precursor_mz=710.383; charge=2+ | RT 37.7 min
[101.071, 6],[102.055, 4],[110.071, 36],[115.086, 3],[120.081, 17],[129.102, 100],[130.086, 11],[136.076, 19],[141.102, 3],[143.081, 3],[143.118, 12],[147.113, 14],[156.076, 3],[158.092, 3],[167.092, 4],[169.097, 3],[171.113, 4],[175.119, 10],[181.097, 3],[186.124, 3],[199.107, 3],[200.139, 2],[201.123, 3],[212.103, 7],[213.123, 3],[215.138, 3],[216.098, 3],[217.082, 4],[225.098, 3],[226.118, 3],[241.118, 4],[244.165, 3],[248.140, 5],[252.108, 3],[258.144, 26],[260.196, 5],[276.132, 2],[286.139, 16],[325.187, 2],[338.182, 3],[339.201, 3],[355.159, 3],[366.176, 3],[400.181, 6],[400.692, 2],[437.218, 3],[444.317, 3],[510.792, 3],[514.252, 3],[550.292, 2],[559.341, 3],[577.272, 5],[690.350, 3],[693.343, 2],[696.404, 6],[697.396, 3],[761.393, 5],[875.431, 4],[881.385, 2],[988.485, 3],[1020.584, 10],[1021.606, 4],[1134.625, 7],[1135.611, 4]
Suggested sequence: (+57.02)-VENPNLHDLAIK
Probability: 0.75
Alternatives: something else (prob. 0.25)
Neutral mass: 1418.751 Da
Labelled peaks: 102.06 (Imm-E) | 110.07 (Imm-H) | 129.10 (a1) | 130.09 (y1-NH3) | 147.11 (y1) | 212.10 (int. NP) | 258.14 (a2) | 260.20 (y2) | 286.14 (b2) | 325.19 (int. PNL) | 366.18 (int. LHD) | 400.18 (b3) | 444.32 (y4) | 510.79 (y9++) | 559.34 (y5) | 577.27 (int. PNLHD) | 696.40 (y6) | 1020.58 (y9) | 1134.63 (y10)

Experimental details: The sample material stems from Escherichia coli. Digest: trypsin. Tandem mass spectra were obtained on Q Exactive by means of HCD fragmentation.